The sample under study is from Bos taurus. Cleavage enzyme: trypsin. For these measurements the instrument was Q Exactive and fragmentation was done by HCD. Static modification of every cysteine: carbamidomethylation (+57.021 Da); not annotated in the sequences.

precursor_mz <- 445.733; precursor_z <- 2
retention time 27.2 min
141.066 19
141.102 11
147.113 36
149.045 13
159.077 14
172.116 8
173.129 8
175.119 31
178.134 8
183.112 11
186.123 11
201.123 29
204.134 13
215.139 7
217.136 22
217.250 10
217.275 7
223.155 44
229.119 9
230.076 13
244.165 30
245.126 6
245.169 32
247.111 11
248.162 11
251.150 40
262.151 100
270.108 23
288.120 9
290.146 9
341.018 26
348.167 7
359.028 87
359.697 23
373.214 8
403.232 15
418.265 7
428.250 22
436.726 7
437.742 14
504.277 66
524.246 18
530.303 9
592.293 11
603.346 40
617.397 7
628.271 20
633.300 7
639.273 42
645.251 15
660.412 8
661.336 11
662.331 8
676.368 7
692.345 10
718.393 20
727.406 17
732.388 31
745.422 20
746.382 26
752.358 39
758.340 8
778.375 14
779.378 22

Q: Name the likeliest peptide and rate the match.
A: GTEVTLDR
Confidence: 0.99

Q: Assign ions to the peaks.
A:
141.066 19 b2-H2O
141.102 11 ?
147.113 36 ?
149.045 13 ?
159.077 14 b2
172.116 8 ?
173.129 8 ?
175.119 31 y1
178.134 8 ?
183.112 11 ?
186.123 11 ?
201.123 29 ?
204.134 13 ?
215.139 7 ?
217.136 22 ?
217.250 10 ?
217.275 7 ?
223.155 44 ?
229.119 9 ?
230.076 13 ?
244.165 30 ?
245.126 6 ?
245.169 32 ?
247.111 11 ?
248.162 11 ?
251.150 40 ?
262.151 100 ?
270.108 23 b3-H2O
288.120 9 b3
290.146 9 y2
341.018 26 ?
348.167 7 ?
359.028 87 ?
359.697 23 ?
373.214 8 ?
403.232 15 y3
418.265 7 ?
428.250 22 ?
436.726 7 prec-H2O++
437.742 14 ?
504.277 66 y4
524.246 18 ?
530.303 9 ?
592.293 11 ?
603.346 40 y5
617.397 7 ?
628.271 20 ?
633.300 7 ?
639.273 42 ?
645.251 15 ?
660.412 8 ?
661.336 11 ?
662.331 8 ?
676.368 7 ?
692.345 10 ?
718.393 20 ?
727.406 17 ?
732.388 31 y6
745.422 20 ?
746.382 26 ?
752.358 39 ?
758.340 8 ?
778.375 14 ?
779.378 22 ?
Likely co-fragmented peptide: HLDFDSR (2+, m/z 445.21): 251.15 b2, 262.15 y2, 524.25 y4, 628.27 b5, 639.27 y5, 752.36 y6